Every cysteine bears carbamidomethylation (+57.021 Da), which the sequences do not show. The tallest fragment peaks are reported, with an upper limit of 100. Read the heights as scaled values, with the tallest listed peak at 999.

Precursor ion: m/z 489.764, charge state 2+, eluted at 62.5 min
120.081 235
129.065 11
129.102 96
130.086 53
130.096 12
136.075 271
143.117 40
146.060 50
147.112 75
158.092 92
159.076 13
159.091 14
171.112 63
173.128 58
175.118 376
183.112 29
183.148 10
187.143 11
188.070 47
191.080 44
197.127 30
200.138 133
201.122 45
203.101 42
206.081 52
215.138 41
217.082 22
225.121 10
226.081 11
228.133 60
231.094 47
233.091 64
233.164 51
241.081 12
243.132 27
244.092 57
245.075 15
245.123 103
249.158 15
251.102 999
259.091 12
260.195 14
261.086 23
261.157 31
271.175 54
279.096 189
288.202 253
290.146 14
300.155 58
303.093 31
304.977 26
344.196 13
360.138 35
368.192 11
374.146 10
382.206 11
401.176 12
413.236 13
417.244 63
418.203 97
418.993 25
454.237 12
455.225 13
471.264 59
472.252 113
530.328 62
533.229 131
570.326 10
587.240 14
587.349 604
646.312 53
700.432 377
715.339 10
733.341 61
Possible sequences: {"DYLGLEIR": "99%"}
Molecular formula: C44H71N11O14
Cleavages seen: 6 of 7
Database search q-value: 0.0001
Protein: Kinetochore protein Spc25 (Spc25, Q3UA16)
Position in protein: 142-149
Organism: Mus musculus
Order not fixed by the main ion series: D1-Y2
Peak assignments: [(136.08, "imm. Y"), (143.12, "int(LG-CO)"), (158.09, "y1-NH3"), (171.11, "int(LG)"), (175.12, "y1"), (215.14, "int(LE-CO)"), (225.12, "int(LE-H2O)"), (243.13, "int(LE)"), (251.10, "a2"), (261.09, "b2-H2O"), (271.18, "y2-NH3"), (279.10, "b2"), (288.20, "y2"), (300.16, "int(GLE)"), (413.24, "int(LGLE)"), (417.24, "y3"), (530.33, "y4"), (570.33, "y5-NH3"), (587.35, "y5"), (700.43, "y6")]

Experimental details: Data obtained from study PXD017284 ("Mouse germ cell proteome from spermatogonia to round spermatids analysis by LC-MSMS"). Source species: Mus musculus. Proteomic profiling of mouse male germ cells isolated at nine sub-stages of spermatogenesis, from spermatogonia through meiosis to round spermatids. Each sample's peptides were split into five high-pH fractions and each fraction was analysed three times. Digest: trypsin. Mass spectrometer: Q Exactive HF. Fragmentation method: HCD.